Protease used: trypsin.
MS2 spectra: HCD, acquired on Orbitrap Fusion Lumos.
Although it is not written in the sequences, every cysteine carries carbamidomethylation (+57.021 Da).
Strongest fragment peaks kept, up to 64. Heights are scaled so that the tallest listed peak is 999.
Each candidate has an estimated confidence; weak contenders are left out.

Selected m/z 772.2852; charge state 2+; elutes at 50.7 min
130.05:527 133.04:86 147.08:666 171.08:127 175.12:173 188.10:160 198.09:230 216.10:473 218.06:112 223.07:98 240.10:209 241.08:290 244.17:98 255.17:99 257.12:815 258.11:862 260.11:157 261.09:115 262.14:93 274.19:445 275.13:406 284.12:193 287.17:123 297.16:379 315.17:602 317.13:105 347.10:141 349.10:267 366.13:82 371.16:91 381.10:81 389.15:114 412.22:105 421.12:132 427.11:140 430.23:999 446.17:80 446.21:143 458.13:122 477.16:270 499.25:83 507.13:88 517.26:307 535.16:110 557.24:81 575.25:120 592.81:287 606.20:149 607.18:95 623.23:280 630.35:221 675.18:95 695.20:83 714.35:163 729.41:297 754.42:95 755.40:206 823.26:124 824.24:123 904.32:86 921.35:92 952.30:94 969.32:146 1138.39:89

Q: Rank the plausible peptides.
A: NTVMECDACGMQQ
Assignment confidence: almost certain, 99%

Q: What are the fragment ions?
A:
ion	m/z
y1-NH3	130.05
immonium C(cam)	133.04
y1	147.08
a2	188.10
b2-H2O	198.09
b2	216.10
int CG	218.06
y2-H2O	257.12
y2-NH3	258.11
int MQ	260.11
int ME	261.09
y2	275.13
a3	287.17
b3-H2O	297.16
b3	315.17
int GMQ	317.13
int CDA	347.10
int CGM	349.10
y3-NH3	389.15
int MEC	421.12
y4-NH3	446.17
b4	446.21
int CGMQ	477.16
int CDAC	507.13
b5-H2O	557.24
b5	575.25
y5-NH3	606.20
y5	623.23
b8-NH3	904.32
b8	921.35
y8-NH3	952.30
y8	969.32
b10	1138.39

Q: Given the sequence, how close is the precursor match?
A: The m/z should be 772.2858 in theory, so the error is -0.8 ppm.

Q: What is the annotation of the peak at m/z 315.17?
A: m/z 315.17 is identified as b3, representing the first 3 residues (NTV), charge 1+.

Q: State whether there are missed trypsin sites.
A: Zero.